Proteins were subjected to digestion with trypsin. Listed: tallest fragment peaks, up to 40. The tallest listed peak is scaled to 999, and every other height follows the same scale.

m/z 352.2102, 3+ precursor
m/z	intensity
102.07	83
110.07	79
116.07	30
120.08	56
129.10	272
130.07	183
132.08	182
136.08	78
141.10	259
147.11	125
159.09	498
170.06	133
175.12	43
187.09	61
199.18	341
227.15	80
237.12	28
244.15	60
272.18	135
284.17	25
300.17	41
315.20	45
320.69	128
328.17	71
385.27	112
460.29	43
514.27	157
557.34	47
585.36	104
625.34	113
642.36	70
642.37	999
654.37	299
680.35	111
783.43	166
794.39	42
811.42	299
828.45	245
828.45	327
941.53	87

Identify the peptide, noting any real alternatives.
ILWGNRPAK - very strong

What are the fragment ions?
y1-18 129.10 | y1 147.11 | W immonium 159.09 | a2 199.18 | internal-LW-28 272.18 | internal-LW 300.17 | y3 315.20 | internal-GNR 328.17 | y6-17 625.34 | y6 642.37 | y7-17 811.42 | y7 828.45 | y8 941.53